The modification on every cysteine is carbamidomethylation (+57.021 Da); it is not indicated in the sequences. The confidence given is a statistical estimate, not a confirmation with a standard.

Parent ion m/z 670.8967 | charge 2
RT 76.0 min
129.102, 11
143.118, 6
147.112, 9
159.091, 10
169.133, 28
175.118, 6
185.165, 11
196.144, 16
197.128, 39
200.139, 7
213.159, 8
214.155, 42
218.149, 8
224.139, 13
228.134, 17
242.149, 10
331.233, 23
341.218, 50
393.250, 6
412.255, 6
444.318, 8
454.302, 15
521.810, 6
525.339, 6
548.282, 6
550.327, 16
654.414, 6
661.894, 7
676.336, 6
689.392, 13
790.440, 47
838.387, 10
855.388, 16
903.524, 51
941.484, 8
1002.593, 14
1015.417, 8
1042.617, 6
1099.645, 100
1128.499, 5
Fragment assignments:
* 175.118 = y1
* 689.392 = y6
* 790.440 = y7
* 903.524 = y8
* 1002.593 = y9
* 1099.645 = y10
* 550.327 = y10++
* 242.149 = b2
* 224.139 = b2-H2O
* 214.155 = a2
* 661.894 = precursor-H2O++
* 169.133 = int. PV-CO
* 185.165 = int. VI-CO
* 197.128 = int. PV
* 213.159 = int. VI
Top candidate: QLPVITSNTIVR 99%
Theoretical neutral mass: 1339.7823 Da; Precursor error: -2.6 ppm; Bond coverage: 6 of 11; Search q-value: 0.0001; From protein: Protein transport protein Sec24B (SEC24B, O95487); Protein's organism: Homo sapiens; Measured neutral mass: 1339.779 Da

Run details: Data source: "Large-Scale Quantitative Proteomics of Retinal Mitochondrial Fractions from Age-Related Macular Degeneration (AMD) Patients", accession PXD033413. Source organism: Homo sapiens. Recorded for this sample: material: retinal pigment epithelium, organelle-enriched fraction; clinical group: early AMD (Minnesota Grading System stage 2). The digesting enzyme was trypsin. The instrument was Orbitrap Fusion Lumos.